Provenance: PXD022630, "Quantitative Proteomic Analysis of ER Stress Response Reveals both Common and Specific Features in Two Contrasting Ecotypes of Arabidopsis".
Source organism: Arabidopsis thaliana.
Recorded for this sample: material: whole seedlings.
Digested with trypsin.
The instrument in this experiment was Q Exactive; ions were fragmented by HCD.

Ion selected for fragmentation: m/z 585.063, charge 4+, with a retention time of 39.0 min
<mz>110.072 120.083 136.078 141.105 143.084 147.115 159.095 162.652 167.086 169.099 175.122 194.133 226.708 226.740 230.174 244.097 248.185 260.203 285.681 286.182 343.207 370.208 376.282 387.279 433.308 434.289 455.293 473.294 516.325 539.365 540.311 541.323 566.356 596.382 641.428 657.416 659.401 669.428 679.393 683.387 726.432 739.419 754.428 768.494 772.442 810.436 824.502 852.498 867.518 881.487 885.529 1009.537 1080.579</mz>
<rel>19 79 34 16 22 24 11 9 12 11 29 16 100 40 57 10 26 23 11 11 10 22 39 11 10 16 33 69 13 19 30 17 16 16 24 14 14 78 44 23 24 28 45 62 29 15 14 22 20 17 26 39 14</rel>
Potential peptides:
1. [TMT6plex]-VSGPVVVADGM[Oxidation]AGAAMYELVR [almost certain]
Explained intensity: 38% | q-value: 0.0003 | Protein: V-type proton ATPase catalytic subunit A (VHA-A, O23654) | Location: 27-47 | Organism: Arabidopsis thaliana | Precursor neutral mass: 2336.223 Da
Peak labels:
| m/z | ion |
|---|---|
| 175.12 | y1 |
| 387.28 | y3 |
| 516.33 | y4 |
| 679.39 | y5 |
| 810.44 | y6 |
| 881.49 | y7 |
| 1009.54 | y9 |
| 1080.58 | y10 |
| 473.29 | b3 |
| 669.43 | b5 |
| 768.49 | b6 |
| 455.29 | b3-H2O |
| 641.43 | a5 |
| 244.10 | ADG internal |
| 136.08 | imm Y |
| 230.17 | intact tag |